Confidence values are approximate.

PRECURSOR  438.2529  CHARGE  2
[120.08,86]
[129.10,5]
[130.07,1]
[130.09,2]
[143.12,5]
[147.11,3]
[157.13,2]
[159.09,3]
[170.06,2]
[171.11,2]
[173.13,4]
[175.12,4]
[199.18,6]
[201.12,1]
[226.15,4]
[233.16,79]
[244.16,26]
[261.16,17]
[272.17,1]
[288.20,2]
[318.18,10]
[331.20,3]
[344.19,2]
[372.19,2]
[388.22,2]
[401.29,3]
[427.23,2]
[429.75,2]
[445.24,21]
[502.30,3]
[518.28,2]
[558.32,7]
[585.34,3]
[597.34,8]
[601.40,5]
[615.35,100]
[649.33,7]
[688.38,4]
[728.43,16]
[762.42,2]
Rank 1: FLGIGGSPK (very high)
Modifications: none; Elemental formula: C41H66N10O11; Mass error: -0.0 ppm; Matched intensity: 87%; Backbone bonds with an ion: 8 of 8; Observed mass: 874.491 Da; Residues the ladder does not order: none
Peak labels:
615.35	y7
120.08	imm F
233.16	a2
244.16	y2
445.24	y5
261.16	b2
728.43	y8
318.18	b3
597.34	y7-H2O
558.32	y6
143.12	internal LG-CO
129.10	y1-H2O
226.15	y2-H2O
331.20	y3
147.11	y1
427.23	y5-H2O
171.11	internal LG
388.22	y4
130.09	y1-NH3

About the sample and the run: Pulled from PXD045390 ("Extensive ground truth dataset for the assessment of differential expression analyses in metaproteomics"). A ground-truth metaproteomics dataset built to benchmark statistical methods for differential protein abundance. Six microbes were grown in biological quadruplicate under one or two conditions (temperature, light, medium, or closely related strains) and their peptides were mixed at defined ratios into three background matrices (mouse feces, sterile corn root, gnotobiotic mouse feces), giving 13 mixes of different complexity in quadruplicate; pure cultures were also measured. The protein sample was treated with trypsin for digestion. Tandem mass spectra were obtained on Orbitrap Exploris 480 by means of HCD fragmentation.